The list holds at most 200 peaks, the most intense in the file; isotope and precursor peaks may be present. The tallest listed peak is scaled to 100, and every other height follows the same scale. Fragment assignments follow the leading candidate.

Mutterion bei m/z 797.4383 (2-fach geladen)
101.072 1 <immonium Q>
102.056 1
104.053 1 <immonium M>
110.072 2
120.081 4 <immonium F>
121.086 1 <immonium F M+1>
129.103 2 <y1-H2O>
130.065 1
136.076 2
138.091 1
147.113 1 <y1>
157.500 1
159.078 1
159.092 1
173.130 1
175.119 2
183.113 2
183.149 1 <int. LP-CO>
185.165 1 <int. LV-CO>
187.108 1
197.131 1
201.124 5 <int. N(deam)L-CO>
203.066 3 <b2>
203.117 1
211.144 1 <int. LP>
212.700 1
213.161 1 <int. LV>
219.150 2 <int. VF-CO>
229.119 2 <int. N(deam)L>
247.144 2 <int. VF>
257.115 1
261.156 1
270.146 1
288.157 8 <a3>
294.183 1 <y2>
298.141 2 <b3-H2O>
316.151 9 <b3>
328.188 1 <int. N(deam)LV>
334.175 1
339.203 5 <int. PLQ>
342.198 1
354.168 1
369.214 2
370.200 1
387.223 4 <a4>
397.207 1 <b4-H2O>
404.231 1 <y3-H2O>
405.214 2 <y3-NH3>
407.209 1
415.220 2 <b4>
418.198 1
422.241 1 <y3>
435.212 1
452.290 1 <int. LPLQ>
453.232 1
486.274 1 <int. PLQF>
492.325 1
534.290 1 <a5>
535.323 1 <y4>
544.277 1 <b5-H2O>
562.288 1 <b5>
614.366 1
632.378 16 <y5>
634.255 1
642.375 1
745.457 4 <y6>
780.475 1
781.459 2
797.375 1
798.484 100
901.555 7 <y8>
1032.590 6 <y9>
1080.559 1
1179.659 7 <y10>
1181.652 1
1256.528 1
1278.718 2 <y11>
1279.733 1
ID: SN(deam)LVFMGVLPLQFK [firm, 99%]
Theoretical neutral mass: 1592.8636 Da
Share of listed intensity explained: 46%
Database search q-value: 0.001
Measured neutral mass: 1592.862 Da
Order not shown by the fragments: S1-N2, G7-V8

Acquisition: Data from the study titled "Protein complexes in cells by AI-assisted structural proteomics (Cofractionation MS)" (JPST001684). Sampled organism(s): Bacillus subtilis subsp. subtilis str. 168. The sample was digested using trypsin. Acquisition instrument: Q Exactive.